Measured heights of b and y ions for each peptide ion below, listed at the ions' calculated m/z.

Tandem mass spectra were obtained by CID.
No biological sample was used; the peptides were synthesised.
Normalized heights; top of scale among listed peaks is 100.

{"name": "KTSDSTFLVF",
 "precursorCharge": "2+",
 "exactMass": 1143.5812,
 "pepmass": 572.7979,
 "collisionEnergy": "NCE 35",
 "peakList": [[166.086,9,"y1"],[230.150,1,"b2"],[260.124,1,"b5(2+)"],[265.155,12,"y2"],[317.182,1,"b3"],[378.239,2,"y3"],[384.182,1,"b7(2+)"],[432.209,3,"b4"],[440.724,18,"b8(2+)"],[490.258,100,"b9(2+)"],[519.241,2,"b5"],[525.307,2,"y4"],[620.289,3,"b6"],[626.355,1,"y5"],[713.387,1,"y6"],[767.357,6,"b7"],[828.414,1,"y7"],[880.441,46,"b8"],[915.446,1,"y8"],[979.509,70,"b9"],[1016.494,1,"y9"]]}

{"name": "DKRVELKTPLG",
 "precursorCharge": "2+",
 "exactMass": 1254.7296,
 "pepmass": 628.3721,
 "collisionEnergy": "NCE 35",
 "peakList": [[189.123,1,"y2"],[244.129,1,"b2"],[258.163,1,"y5(2+)"],[286.176,23,"y3"],[371.216,1,"b6(2+)"],[379.226,1,"y7(2+)"],[387.224,10,"y4"],[400.230,3,"b3"],[435.264,2,"b7(2+)"],[485.788,3,"b8(2+)"],[499.299,3,"b4"],[506.811,3,"y9(2+)"],[515.319,5,"y5"],[534.314,7,"b9(2+)"],[570.859,100,"y10(2+)"],[590.856,24,"b10(2+)"],[628.341,1,"b5"],[628.403,1,"y6"],[741.425,5,"b6"],[757.445,1,"y7"],[856.514,3,"y8"],[869.520,31,"b7"],[970.568,17,"b8"],[1012.615,1,"y9"],[1067.621,1,"b9"],[1140.710,1,"y10"]]}

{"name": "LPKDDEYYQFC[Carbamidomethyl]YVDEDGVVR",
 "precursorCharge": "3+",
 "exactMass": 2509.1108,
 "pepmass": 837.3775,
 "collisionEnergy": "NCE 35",
 "peakList": [[274.187,4,"y2"],[339.239,1,"b3"],[349.671,1,"b6(2+)"],[373.256,2,"y3"],[395.190,1,"y7(2+)"],[430.277,13,"y4"],[431.203,4,"b7(2+)"],[444.725,1,"y8(2+)"],[454.266,1,"b4"],[512.735,1,"b8(2+)"],[526.256,2,"y9(2+)"],[545.304,16,"y5"],[569.293,4,"b5"],[576.764,8,"b9(2+)"],[606.272,12,"y10(2+)"],[650.298,7,"b10(2+)"],[674.347,23,"y6"],[679.806,17,"y11(2+)"],[698.336,8,"b6"],[730.314,17,"b11(2+)"],[743.835,8,"y12(2+)"],[789.374,100,"y7"],[811.845,12,"b12(2+)"],[825.367,4,"y13(2+)"],[861.379,33,"b13(2+)"],[861.399,33,"b7"],[888.442,60,"y8"],[906.898,3,"y14(2+)"],[918.893,26,"b14(2+)"],[971.420,2,"y15(2+)"],[983.414,9,"b15(2+)"],[1024.462,17,"b8"],[1028.933,1,"y16(2+)"],[1040.928,11,"b16(2+)"],[1051.505,54,"y9"],[1069.438,3,"b17(2+)"],[1086.447,1,"y17(2+)"],[1118.973,11,"b18(2+)"],[1150.494,2,"y18(2+)"],[1152.521,17,"b9"],[1168.507,12,"b19(2+)"],[1199.021,1,"y19(2+)"],[1211.536,27,"y10"],[1299.589,12,"b10"],[1358.604,15,"y11"],[1459.620,3,"b11"],[1486.663,1,"y12"],[1622.683,1,"b12"],[1649.726,1,"y13"],[1721.752,1,"b13"]]}

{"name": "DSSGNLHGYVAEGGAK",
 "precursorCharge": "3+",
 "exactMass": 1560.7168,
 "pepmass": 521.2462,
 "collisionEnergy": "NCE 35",
 "peakList": [[147.113,1,"y1"],[166.600,1,"y4(2+)"],[203.066,6,"b2"],[218.150,1,"y2"],[231.121,1,"y5(2+)"],[266.640,1,"y6(2+)"],[275.171,1,"y3"],[290.098,1,"b3"],[316.174,2,"y7(2+)"],[332.193,2,"y4"],[347.120,1,"b4"],[356.156,1,"b7(2+)"],[384.667,1,"b8(2+)"],[397.706,1,"y8(2+)"],[426.217,1,"y9(2+)"],[461.163,3,"b5"],[461.235,3,"y5"],[466.199,1,"b9(2+)"],[494.746,3,"y10(2+)"],[532.273,9,"y6"],[551.252,3,"b11(2+)"],[551.288,3,"y11(2+)"],[574.247,1,"b6"],[608.309,3,"y12(2+)"],[615.773,1,"b12(2+)"],[631.341,4,"y7"],[636.820,18,"y13(2+)"],[644.284,1,"b13(2+)"],[672.794,1,"b14(2+)"],[680.336,100,"y14(2+)"],[708.313,1,"b15(2+)"],[711.306,1,"b7"],[723.852,1,"y15(2+)"],[768.327,1,"b8"],[794.404,1,"y8"],[851.426,1,"y9"],[931.390,1,"b9"],[988.485,1,"y10"],[1030.459,1,"b10"],[1101.496,1,"b11"],[1101.569,1,"y11"]]}

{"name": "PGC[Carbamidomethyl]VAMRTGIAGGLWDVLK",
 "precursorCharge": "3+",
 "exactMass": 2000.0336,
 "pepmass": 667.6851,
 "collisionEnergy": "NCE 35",
 "peakList": [[260.197,4,"y2"],[315.112,22,"b3"],[330.689,1,"y5(2+)"],[359.265,11,"y3"],[386.683,12,"b7(2+)"],[387.231,5,"y6(2+)"],[414.181,11,"b4"],[437.207,4,"b8(2+)"],[444.253,1,"y8(2+)"],[465.718,16,"b9(2+)"],[474.292,8,"y4"],[479.771,4,"y9(2+)"],[485.218,8,"b5"],[522.260,38,"b10(2+)"],[536.313,2,"y10(2+)"],[557.778,28,"b11(2+)"],[586.289,11,"b12(2+)"],[614.800,8,"b13(2+)"],[615.348,6,"y12(2+)"],[616.258,11,"b6"],[660.372,22,"y5"],[671.342,2,"b14(2+)"],[693.399,14,"y13(2+)"],[758.919,36,"y14(2+)"],[764.382,7,"b15(2+)"],[772.359,6,"b7"],[773.456,9,"y6"],[794.437,100,"y15(2+)"],[821.895,19,"b16(2+)"],[830.477,21,"y7"],[843.972,67,"y16(2+)"],[871.429,21,"b17(2+)"],[873.407,4,"b8"],[887.499,59,"y8"],[923.987,51,"y17(2+)"],[927.971,4,"b18(2+)"],[930.428,12,"b9"],[952.498,64,"y18(2+)"],[958.536,47,"y9"],[1043.512,11,"b10"],[1071.620,3,"y10"],[1114.550,4,"b11"],[1128.641,2,"y11"],[1171.571,1,"b12"],[1228.593,1,"b13"],[1229.689,4,"y12"],[1341.677,1,"b14"],[1385.790,1,"y13"],[1587.868,1,"y15"],[1642.783,1,"b16"],[1741.851,1,"b17"]]}

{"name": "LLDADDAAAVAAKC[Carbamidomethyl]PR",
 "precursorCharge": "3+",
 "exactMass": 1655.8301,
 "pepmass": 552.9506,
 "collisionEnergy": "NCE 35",
 "peakList": [[175.119,1,"y1"],[227.175,5,"b2"],[272.172,1,"y2"],[316.171,1,"y5(2+)"],[342.202,2,"b3"],[351.689,1,"y6(2+)"],[413.239,1,"b4"],[432.202,1,"y3"],[436.742,1,"y8(2+)"],[472.261,1,"y9(2+)"],[507.779,1,"y10(2+)"],[528.266,1,"b5"],[560.297,1,"y4"],[565.293,1,"y11(2+)"],[613.325,1,"b13(2+)"],[622.806,5,"y12(2+)"],[631.334,1,"y5"],[643.293,1,"b6"],[658.325,7,"y13(2+)"],[693.340,1,"b14(2+)"],[702.372,1,"y6"],[715.838,100,"y14(2+)"],[772.380,8,"y15(2+)"],[785.368,1,"b8"],[801.440,1,"y7"],[856.405,1,"b9"],[872.477,1,"y8"],[943.514,1,"y9"],[955.473,1,"b10"],[1026.510,1,"b11"],[1097.547,1,"b12"],[1244.605,1,"y12"]]}

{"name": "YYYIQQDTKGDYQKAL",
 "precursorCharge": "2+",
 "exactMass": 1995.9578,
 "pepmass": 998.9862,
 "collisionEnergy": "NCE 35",
 "peakList": [[327.134,11,"b2"],[331.234,6,"y3"],[459.293,2,"y4"],[490.197,30,"b3"],[512.277,1,"y9(2+)"],[569.791,1,"y10(2+)"],[602.288,1,"b9(2+)"],[603.281,7,"b4"],[622.356,10,"y5"],[731.340,10,"b5"],[737.383,4,"y6"],[754.391,11,"y13(2+)"],[794.404,16,"y7"],[833.873,10,"b13(2+)"],[835.923,31,"y14(2+)"],[859.398,9,"b6"],[897.920,12,"b14(2+)"],[917.455,5,"y15(2+)"],[922.499,8,"y8"],[933.439,100,"b15(2+)"],[974.425,19,"b7"],[1023.547,39,"y9"],[1075.473,8,"b8"],[1138.574,18,"y10"],[1203.568,9,"b9"],[1260.589,3,"b10"],[1266.632,12,"y11"],[1375.616,35,"b11"],[1394.691,17,"y12"],[1507.775,8,"y13"],[1538.680,17,"b12"],[1666.738,21,"b13"],[1670.838,2,"y14"],[1794.833,1,"b14"],[1865.870,1,"b15"]]}

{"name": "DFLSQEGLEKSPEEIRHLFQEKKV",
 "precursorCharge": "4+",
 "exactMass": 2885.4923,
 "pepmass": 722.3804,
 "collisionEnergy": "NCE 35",
 "peakList": [[211.131,1,"y5(3+)"],[246.181,1,"y2"],[252.163,1,"y4(2+)"],[260.153,1,"y6(3+)"],[263.103,4,"b2"],[316.192,1,"y5(2+)"],[343.534,1,"y8(3+)"],[374.276,1,"y3"],[376.187,2,"b3"],[389.727,1,"y6(2+)"],[395.568,1,"y9(3+)"],[433.263,1,"y10(3+)"],[446.269,1,"y7(2+)"],[463.219,1,"b4"],[476.277,1,"y11(3+)"],[503.319,1,"y4"],[519.291,1,"y12(3+)"],[574.285,1,"b10(2+)"],[580.653,1,"y14(3+)"],[591.277,1,"b5"],[617.801,1,"b11(2+)"],[620.311,1,"b16(3+)"],[623.351,2,"y15(3+)"],[631.377,1,"y5"],[649.391,2,"y10(2+)"],[666.328,1,"b12(2+)"],[666.365,1,"y16(3+)"],[703.692,1,"b18(3+)"],[704.060,2,"y17(3+)"],[713.912,1,"y11(2+)"],[730.849,1,"b13(2+)"],[752.715,1,"b19(3+)"],[777.341,1,"b7"],[778.433,1,"y12(2+)"],[778.446,1,"y6"],[795.370,1,"b14(2+)"],[795.401,1,"b20(3+)"],[826.960,7,"y13(2+)"],[838.415,100,"b21(3+)"],[851.912,1,"b15(2+)"],[870.476,5,"y14(2+)"],[881.113,1,"b22(3+)"],[890.425,1,"b8"],[891.530,1,"y7"],[924.496,1,"y23(3+)"],[929.963,1,"b16(2+)"],[934.523,1,"y15(2+)"],[998.492,1,"b17(2+)"],[999.044,1,"y16(2+)"],[1019.468,1,"b9"],[1028.589,1,"y8"],[1055.034,1,"b18(2+)"],[1055.586,1,"y17(2+)"],[1084.097,1,"y18(2+)"],[1128.568,1,"b19(2+)"],[1147.563,1,"b10"],[1148.618,1,"y19(2+)"],[1184.690,1,"y9"],[1192.598,1,"b20(2+)"],[1212.648,1,"y20(2+)"],[1234.595,1,"b11"],[1256.164,1,"y21(2+)"],[1257.119,1,"b21(2+)"],[1297.774,1,"y10"],[1312.706,1,"y22(2+)"],[1321.167,1,"b22(2+)"],[1385.214,1,"b23(2+)"],[1460.690,1,"b13"],[1589.733,1,"b14"]]}

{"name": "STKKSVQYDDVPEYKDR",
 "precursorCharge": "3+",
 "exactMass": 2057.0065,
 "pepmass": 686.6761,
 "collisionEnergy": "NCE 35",
 "peakList": [[209.624,1,"y3(2+)"],[223.142,1,"b4(2+)"],[290.146,1,"y2"],[291.156,1,"y4(2+)"],[316.192,1,"b6(2+)"],[317.182,1,"b3"],[355.677,1,"y5(2+)"],[380.222,1,"b7(2+)"],[404.203,40,"y6(2+)"],[418.241,2,"y3"],[445.277,4,"b4"],[453.738,24,"y7(2+)"],[461.753,1,"b8(2+)"],[511.251,6,"y8(2+)"],[519.267,6,"b9(2+)"],[532.309,3,"b5"],[568.765,2,"y9(2+)"],[576.780,20,"b10(2+)"],[581.304,15,"y4"],[626.314,18,"b11(2+)"],[631.377,3,"b6"],[650.296,3,"y10(2+)"],[674.841,4,"b12(2+)"],[710.347,7,"y5"],[714.326,2,"y11(2+)"],[739.362,2,"b13(2+)"],[759.436,4,"b7"],[763.860,2,"y12(2+)"],[807.376,100,"y13(2+)"],[807.400,100,"y6"],[820.894,1,"b14(2+)"],[871.423,20,"y14(2+)"],[884.941,1,"b15(2+)"],[906.468,5,"y7"],[922.499,2,"b8"],[935.471,7,"y15(2+)"],[942.455,11,"b16(2+)"],[1021.495,5,"y8"],[1037.526,4,"b9"],[1136.522,3,"y9"],[1152.553,10,"b10"],[1251.622,13,"b11"],[1299.585,1,"y10"],[1427.644,1,"y11"],[1477.717,1,"b13"],[1526.712,1,"y12"],[1613.744,1,"y13"]]}